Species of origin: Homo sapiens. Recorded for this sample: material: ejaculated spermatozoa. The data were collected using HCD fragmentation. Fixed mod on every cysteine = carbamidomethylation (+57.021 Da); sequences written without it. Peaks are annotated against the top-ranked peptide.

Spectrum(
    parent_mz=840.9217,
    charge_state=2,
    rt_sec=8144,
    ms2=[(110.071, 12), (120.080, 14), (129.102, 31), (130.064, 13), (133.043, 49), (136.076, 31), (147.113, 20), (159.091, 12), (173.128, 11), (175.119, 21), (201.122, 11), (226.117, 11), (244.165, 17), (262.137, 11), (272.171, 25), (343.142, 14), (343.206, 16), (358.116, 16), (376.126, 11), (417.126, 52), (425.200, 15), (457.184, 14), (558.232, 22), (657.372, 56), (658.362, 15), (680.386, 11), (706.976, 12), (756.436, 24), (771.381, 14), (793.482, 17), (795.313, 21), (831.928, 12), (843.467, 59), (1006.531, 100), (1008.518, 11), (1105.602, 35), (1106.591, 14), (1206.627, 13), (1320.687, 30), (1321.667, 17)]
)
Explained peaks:
  175.12 y1
  272.17 y2
  343.21 y3
  657.37 y7
  756.44 y8
  843.47 y9
  1006.53 y10
  1105.60 y11
  1320.69 y14
  201.12 b2
  343.14 b3-H2O
  457.18 b5-H2O
  558.23 b6-H2O
  173.13 a2
  376.13 internal TCGG
  133.04 Imm-C(cam)
  136.08 Imm-Y
Rank 1: VTCGGTVYSVGGSIAPR
Estimated confidence: 99%
Modified residues: only the fixed ones | Formula: C71H117N21O24S | Theoretical neutral mass: 1679.8301 Da | Mass error: -0.7 ppm | Cleavages seen: 10 of 16 | Source protein: Calicin (CCIN, Q13939) | Residues: 371-387 | Order not fixed by the main ion series: V1-T2, G4-T6, G11-I14